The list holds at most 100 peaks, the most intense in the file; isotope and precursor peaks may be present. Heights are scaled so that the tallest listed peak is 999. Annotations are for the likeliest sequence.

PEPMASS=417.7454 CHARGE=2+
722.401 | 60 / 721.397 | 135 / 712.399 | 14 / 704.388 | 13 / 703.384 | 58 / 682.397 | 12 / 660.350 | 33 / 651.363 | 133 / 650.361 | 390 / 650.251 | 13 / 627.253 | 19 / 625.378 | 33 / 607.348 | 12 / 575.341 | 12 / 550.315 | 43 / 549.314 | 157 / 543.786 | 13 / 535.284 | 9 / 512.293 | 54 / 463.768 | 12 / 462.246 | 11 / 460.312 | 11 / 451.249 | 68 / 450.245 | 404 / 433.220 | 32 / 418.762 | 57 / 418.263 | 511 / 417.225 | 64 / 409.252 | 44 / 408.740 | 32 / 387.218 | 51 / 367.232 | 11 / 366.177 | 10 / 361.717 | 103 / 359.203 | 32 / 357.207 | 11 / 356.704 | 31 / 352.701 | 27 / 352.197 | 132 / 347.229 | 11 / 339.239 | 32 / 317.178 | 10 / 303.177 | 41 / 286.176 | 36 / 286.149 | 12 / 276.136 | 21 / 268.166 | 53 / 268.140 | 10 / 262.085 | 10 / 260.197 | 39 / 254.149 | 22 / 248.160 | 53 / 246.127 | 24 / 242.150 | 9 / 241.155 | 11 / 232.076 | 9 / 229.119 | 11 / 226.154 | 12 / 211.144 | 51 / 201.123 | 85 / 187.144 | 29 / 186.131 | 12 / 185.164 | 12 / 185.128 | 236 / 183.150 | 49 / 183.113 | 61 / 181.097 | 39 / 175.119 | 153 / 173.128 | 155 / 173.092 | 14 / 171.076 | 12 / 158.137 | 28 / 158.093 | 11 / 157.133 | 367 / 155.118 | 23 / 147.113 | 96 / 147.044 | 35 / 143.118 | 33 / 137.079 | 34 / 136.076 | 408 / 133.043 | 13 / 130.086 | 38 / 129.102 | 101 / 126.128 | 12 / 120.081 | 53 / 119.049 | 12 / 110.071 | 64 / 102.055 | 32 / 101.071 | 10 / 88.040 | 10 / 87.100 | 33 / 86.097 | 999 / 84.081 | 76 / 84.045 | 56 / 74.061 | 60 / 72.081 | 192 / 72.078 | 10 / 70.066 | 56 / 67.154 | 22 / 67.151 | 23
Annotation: 175.12 (y1 +R), 303.18 (y2 +Q), 450.25 (y3 +F), 549.31 (y4 +V), 650.36 (y5 +T), 721.40 (y6 +A), 185.13 (b2 +LA), 286.18 (b3 +T), 158.09 (y1-NH3), 286.15 (y2-NH3), 433.22 (y3-NH3), 703.38 (y6-H2O), 352.20 (y6-H2O++), 268.17 (b3-H2O), 367.23 (b4-H2O), 157.13 (a2), 408.74 (precursor-H2O++), 173.09 (int. AT), 173.13 (int. TV-CO), 183.11 (int. TV-H2O), 201.12 (int. TV), 276.14 (int. FQ), 72.08 (V immonium), 74.06 (T immonium), 84.05 (Q-NH3 immonium), 86.10 (L/I immonium), 101.07 (Q immonium), 120.08 (F immonium), 87.10 (L/I immonium isotope), 158.14 (a2 isotope), 186.13 (b2 isotope), 352.70 (y6-H2O++ isotope), 451.25 (y3 isotope), 550.32 (y4 isotope), 651.36 (y5 isotope), 704.39 (y6-H2O isotope), 722.40 (y6 isotope)
Match: LATVFQR [0.99]
Modified residues: none
Formula: C38H63N11O10
Monoisotopic mass: 833.4759 Da
Matched intensity: 62%
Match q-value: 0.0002
Neutral mass: 833.476 Da
Order not shown by the fragments: none
Apparently also in the isolation window: YC[Carbamidomethyl]TLHDIVTK [z=3] - 147.11 (y1), 248.16 (y2), 347.23 (y3), 460.31 (y4), 575.34 (y5), 712.40 (y6)

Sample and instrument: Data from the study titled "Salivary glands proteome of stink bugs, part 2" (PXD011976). Material from Nezara viridula was analysed. Recorded for this sample: material: salivary glands; sex and stage: mature female; extract: soluble protein extract, trypsin digest. Digest: trypsin. Acquisition was done on Q Exactive Plus.